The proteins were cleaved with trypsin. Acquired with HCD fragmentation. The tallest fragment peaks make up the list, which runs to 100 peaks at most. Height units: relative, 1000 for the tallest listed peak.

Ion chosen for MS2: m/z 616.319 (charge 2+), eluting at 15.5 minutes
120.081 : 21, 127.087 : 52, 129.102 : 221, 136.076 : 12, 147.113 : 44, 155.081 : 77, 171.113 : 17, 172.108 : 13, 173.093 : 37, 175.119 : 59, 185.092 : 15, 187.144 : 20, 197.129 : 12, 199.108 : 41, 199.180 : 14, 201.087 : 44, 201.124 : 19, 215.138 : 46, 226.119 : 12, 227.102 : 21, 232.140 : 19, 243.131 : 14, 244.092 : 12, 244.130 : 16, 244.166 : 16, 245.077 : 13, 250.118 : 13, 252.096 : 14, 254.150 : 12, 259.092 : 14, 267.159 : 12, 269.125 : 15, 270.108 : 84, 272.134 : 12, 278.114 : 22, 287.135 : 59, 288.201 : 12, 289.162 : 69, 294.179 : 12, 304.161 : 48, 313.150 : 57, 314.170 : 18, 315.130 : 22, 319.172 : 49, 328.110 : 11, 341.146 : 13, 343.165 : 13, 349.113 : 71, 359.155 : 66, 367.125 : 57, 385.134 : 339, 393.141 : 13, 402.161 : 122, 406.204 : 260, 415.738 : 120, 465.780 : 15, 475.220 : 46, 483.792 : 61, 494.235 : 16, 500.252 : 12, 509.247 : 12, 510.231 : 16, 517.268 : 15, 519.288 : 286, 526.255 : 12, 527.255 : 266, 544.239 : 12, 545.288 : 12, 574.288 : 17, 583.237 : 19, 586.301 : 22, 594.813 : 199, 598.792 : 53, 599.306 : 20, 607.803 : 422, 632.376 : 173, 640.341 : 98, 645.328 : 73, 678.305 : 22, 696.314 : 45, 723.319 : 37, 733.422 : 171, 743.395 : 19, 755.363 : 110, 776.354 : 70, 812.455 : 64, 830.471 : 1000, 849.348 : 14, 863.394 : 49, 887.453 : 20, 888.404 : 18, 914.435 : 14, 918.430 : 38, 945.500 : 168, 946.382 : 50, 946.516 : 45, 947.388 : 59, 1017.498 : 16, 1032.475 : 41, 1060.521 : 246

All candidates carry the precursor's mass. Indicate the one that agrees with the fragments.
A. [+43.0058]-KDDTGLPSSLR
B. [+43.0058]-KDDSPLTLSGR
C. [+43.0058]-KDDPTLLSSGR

(C)

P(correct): 99%
Peak annotations: 171.113 -> int. PT-CO, 172.108 -> b1, 175.119 -> y1, 187.144 -> int. TL-CO, 197.129 -> int. TL-H2O, 199.108 -> int. PT, 201.124 -> int. LS, 215.138 -> int. TL, 232.140 -> y2, 269.125 -> b2-H2O, 270.108 -> b2-NH3, 287.135 -> b2, 319.172 -> y3, 385.134 -> b3-NH3, 402.161 -> b3, 406.204 -> y4, 415.738 -> y8^2+, 519.288 -> y5, 583.237 -> b5-NH3, 607.803 -> precursor-NH3^2+, 632.376 -> y6, 696.314 -> b6-NH3, 733.422 -> y7, 812.455 -> y8-H2O, 830.471 -> y8, 945.500 -> y9, 1060.521 -> y10